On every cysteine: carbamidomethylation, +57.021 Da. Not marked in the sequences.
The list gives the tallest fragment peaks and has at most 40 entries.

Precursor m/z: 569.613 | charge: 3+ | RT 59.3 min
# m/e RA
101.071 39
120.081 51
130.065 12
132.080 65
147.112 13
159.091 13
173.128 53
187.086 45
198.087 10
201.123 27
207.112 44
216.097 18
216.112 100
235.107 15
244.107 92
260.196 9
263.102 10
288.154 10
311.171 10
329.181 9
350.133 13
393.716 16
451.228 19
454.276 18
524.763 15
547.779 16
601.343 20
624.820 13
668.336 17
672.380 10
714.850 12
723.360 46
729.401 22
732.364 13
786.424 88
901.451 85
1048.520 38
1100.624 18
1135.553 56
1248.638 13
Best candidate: GWQSLSFDGGAFHLKG
Confidence in the match: 99%
Mods: none
Formula: C79H111N21O22
Theoretical neutral mass: 1705.8213 Da
Explained intensity: 84%
Bonds covered: 11 of 15
From protein: Hydroxyproline dehydrogenase (PRODH2, Q9UF12)
Protein positions: 18-33
Observed mass: 1705.817 Da
Residues the ladder does not order: G1-W2, H13-G16
Ions assigned: {"101.071": "imm. Q", "120.081": "imm. F", "159.091": "imm. W", "173.128": "int SL-CO", "198.087": "int QS-H2O", "201.123": "int SL", "207.112": "int SF-CO", "216.097": "int QS", "216.112": "a2+", "235.107": "int SF", "244.107": "b2+", "263.102": "int FD", "288.154": "int SLS", "311.171": "int QSL-H2O", "329.181": "int QSL", "350.133": "int SFD", "393.716": "y8++", "451.228": "y9++", "454.276": "y4+", "524.763": "y10++", "601.343": "y5+", "624.820": "y12++", "668.336": "y13++", "672.380": "y6+", "723.360": "y14-H2O++", "729.401": "y7+", "732.364": "y14++", "786.424": "y8+", "901.451": "y9+", "1048.520": "y10+", "1135.553": "y11+", "1248.638": "y12+"}

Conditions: The origin of the sample is Homo sapiens. Dissociation method: HCD.